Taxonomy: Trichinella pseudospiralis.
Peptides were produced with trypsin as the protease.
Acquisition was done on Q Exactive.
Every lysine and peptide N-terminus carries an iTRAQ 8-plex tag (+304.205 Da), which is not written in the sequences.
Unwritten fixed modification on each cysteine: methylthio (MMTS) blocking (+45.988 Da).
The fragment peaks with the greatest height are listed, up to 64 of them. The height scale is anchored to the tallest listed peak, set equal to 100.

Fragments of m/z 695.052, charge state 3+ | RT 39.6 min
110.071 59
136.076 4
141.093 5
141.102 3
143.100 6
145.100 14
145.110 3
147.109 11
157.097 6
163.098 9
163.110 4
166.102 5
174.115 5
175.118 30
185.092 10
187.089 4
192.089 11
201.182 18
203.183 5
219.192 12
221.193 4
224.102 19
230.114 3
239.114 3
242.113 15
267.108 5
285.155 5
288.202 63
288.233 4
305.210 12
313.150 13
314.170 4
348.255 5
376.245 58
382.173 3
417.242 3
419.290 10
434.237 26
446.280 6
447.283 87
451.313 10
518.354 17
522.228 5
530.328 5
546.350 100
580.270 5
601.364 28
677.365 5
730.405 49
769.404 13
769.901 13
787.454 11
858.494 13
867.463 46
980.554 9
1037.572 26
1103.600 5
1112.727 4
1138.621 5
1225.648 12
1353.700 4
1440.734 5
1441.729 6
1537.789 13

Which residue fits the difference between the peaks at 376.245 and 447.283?
A difference of 71.038 is observed; it matches alanine (A), residue mass 71.037.

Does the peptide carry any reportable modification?
Negative.

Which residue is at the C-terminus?
R, that is, arginine.

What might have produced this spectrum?
AAVPSGASTGIHEALELR
Estimated confidence: 99%

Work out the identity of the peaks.
110.071 H immonium, 157.097 internal-PS-CO, 175.118 y1, 185.092 internal-PS, 224.102 internal-PSG-H2O, 239.114 internal-HE-CO, 242.113 internal-PSG, 267.108 internal-HE, 288.202 y2, 305.210 tag ion, 313.150 internal-PSGA, 314.170 internal-EAL, 348.255 a1, 376.245 b1, 417.242 y3, 419.290 a2, 434.237 y7++, 447.283 b2, 518.354 a3, 530.328 y4, 546.350 b3, 601.364 y5, 677.365 b12++, 730.405 y6, 769.404 y15++, 769.901 y15++ isotope, 787.454 b6, 858.494 b7, 867.463 y7, 980.554 y8, 1037.572 y9, 1103.600 b10, 1138.621 y10, 1225.648 y11, 1353.700 y13, 1440.734 y14, 1441.729 y14 isotope, 1537.789 y15